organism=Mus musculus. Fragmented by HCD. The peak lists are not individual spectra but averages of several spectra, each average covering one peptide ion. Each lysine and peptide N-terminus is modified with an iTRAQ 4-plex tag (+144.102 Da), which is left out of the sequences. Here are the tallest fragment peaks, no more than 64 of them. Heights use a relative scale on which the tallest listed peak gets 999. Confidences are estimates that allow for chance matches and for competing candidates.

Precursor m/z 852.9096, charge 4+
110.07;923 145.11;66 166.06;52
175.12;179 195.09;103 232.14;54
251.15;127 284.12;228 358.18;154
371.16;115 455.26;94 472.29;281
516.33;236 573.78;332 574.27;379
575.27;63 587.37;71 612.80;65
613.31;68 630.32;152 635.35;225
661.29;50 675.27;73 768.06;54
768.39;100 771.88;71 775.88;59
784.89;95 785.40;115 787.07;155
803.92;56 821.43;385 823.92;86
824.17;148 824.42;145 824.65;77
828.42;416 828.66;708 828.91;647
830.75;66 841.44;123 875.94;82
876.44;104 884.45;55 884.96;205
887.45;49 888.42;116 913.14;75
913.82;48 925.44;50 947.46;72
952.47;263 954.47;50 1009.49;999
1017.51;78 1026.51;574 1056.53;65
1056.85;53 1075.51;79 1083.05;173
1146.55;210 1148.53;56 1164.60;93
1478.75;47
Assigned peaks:
175.12 y_1 +R
472.29 y_4 +PTV
635.35 y_5 +Y
821.43 y_6 +W
952.47 y_7 +M
1009.49 y_8 +G
1146.55 y_9 +H
573.78 y_9++
630.32 y_10++ +L
771.88 y_13++ +PAD
913.14 y_24+++
232.14 b_1 +S
1075.51 b_19++
455.26 y_4-NH3
358.18 b_3-H3PO4
661.29 b_6-H3PO4
888.42 b_8-H3PO4
784.89 b_14-H3PO4++
841.44 b_15-H3PO4++
884.96 b_16-H3PO4++
1026.51 b_19-H3PO4++
1083.05 b_20-H3PO4++
828.42 parent-H3PO4++++
195.09 internal HG
251.15 internal LH
284.12 internal PAD
371.16 internal SPAD
110.07 imm H
145.11 whole tag
785.40 b_14-H3PO4++ M+1
828.66 parent-H3PO4++++ M+1
828.91 parent-H3PO4++++ M+2
Possible identities:
  SGS[+79.9663]TDSLNPRPQTTISPADLHGMWYPTVR (prob. 0.80)
  SGST[+79.9663]DSLNPRPQTTISPADLHGMWYPTVR (prob. 0.05)
  S[+79.9663]GSTDSLNPRPQTTISPADLHGMWYPTVR (prob. 0.05)
Same sequence; the site is what is uncertain.
Protein's organism: Mus musculus